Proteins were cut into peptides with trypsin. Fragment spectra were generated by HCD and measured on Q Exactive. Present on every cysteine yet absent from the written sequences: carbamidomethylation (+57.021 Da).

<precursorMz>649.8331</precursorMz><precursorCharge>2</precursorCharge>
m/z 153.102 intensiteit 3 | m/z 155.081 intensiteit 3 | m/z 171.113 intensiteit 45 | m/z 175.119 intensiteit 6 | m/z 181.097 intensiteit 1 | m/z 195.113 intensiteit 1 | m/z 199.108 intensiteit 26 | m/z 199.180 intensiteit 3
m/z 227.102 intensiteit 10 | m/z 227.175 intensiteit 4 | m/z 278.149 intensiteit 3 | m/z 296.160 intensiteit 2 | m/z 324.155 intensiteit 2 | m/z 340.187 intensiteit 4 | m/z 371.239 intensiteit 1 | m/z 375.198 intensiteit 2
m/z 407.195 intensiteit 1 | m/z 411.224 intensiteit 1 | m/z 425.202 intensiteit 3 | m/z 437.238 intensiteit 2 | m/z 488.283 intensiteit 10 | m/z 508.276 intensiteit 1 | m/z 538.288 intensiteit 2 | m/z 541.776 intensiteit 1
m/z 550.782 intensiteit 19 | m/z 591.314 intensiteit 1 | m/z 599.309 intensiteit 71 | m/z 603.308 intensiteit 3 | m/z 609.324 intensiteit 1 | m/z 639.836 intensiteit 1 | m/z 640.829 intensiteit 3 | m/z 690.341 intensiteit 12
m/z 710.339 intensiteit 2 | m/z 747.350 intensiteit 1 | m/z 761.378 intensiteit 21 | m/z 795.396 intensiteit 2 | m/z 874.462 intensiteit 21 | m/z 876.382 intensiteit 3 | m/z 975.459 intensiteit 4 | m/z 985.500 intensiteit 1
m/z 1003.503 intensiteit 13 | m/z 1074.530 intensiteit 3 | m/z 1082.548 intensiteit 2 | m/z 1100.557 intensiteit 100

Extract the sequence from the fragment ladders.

Precursor m/z 649.8331 at 2+ works out to 1297.652 Da neutral mass.

y ladder from the C-terminus, baseline water + proton = 19.018:
y1 175.119: +156.101 = R
y3 375.198: +200.079 = a gap that fits A + E (order open)
y4 488.283: +113.085 = L/I
y5 603.308: +115.025 = D
y6 690.341: +87.033 = S
y7 761.378: +71.037 = A
y8 874.462: +113.084 = L/I
y9 1003.503: +129.041 = E
y10 1100.557: +97.054 = P
What is left from the last y ion to MH+: 198.10 = a gap that fits P + T (order open)

Reading the b ions from the N-terminus, with a proton (1.007) as the start:
b2 199.108: +198.101 = a gap that fits P + T (order open)
b3 296.160: +97.052 = P
b4 425.202: +129.042 = E
b5 538.288: +113.086 = L/I
b6 609.324: +71.036 = A

Partial sequence: [198.101 Da]PELASDL[200.079 Da]R. L is written for L/I.

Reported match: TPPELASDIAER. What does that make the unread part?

Gap 198.101 -> TP (198.100)
Gap 200.079 -> AE (200.080)
Whole peptide: calculated 1297.651 Da, measured 1297.652.

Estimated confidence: 0.99
Annotation:
- 175.119: y1
- 375.198: y3
- 488.283: y4
- 603.308: y5
- 690.341: y6
- 761.378: y7
- 874.462: y8
- 1003.503: y9
- 1100.557: y10
- 550.782: y10^2
- 599.309: y11^2
- 199.108: b2
- 296.160: b3
- 425.202: b4
- 538.288: b5
- 609.324: b6
- 985.500: y9-18
- 1082.548: y10-18
- 541.776: y10-18^2
- 181.097: b2-18
- 278.149: b3-18
- 407.195: b4-18
- 591.314: b6-18
- 171.113: a2
- 640.829: precursor-18^2
- 195.113: PP internal
- 227.102: PE internal
- 324.155: PPE internal
- 340.187: PEL internal
- 411.224: PELA internal
- 437.238: PPEL internal
- 508.276: PPELA internal